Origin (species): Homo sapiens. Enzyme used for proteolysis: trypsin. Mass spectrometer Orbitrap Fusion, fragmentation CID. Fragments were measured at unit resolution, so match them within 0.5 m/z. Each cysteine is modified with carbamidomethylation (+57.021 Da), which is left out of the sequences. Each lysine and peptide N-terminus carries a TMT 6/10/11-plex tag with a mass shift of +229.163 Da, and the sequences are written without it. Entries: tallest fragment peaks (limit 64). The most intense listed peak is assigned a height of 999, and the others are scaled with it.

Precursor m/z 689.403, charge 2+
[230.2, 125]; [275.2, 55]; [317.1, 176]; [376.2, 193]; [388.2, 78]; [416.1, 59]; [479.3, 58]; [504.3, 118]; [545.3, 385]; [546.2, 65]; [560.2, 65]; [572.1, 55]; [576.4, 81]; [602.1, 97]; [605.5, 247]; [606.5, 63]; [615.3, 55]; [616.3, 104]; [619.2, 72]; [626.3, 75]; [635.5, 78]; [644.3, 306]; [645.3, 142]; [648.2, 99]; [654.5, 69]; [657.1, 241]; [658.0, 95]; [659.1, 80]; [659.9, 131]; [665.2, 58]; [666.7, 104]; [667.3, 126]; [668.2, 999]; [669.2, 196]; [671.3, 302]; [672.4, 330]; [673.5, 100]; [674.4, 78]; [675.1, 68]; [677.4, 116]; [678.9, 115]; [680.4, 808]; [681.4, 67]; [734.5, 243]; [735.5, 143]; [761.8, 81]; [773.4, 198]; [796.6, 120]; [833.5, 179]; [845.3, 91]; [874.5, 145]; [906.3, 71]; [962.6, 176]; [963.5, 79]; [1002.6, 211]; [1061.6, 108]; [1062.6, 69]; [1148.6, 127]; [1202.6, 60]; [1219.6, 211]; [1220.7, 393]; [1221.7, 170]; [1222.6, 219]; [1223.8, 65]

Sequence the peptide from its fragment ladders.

The precursor at m/z 689.403 with charge 2+ has a neutral mass of 1376.791 Da.

y ions in order from the C-terminus, measured from water plus a proton (19.018):
y1 376.2: +357.2 = K(+229.16)
y2 504.3: +128.1 = Q
y3 605.5: +101.2 = T
y4 734.5: +129.0 = E
y5 833.5: +99.0 = V
y6 962.6: +129.1 = E
y7 1061.6: +99.0 = V
Step from the final y ion to the whole peptide (MH+): 316.2 = S with the terminal +229.16

b ions in order from the N-terminus, measured from a proton (1.007):
b1 317.1: +316.1 = S with the terminal +229.16
b2 416.1: +99.0 = V
b3 545.3: +129.2 = E
b4 644.3: +99.0 = V
b5 773.4: +129.1 = E
b6 874.5: +101.1 = T
b7 1002.6: +128.1 = Q
The last b ion falls 357.2 short of MH+ minus water, which corresponds to K(+229.16)

Peptide matched to the spectrum: SVEVETQK, computed mass 1376.792 Da.

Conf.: 0.99
Explained peaks:
mz,ion
376.2,y1 +K
504.3,y2 +Q
605.5,y3 +T
734.5,y4 +E
833.5,y5 +V
962.6,y6 +E
1061.6,y7 +V
317.1,b1 +S
416.1,b2 +V
545.3,b3 +E
644.3,b4 +V
773.4,b5 +E
874.5,b6 +T
1002.6,b7 +Q
626.3,b4-H2O
388.2,a2
680.4,precursor-H2O++
546.2,b3 13C
606.5,y3 13C
645.3,b4 13C
735.5,y4 13C
963.5,y6 13C
1062.6,y7 13C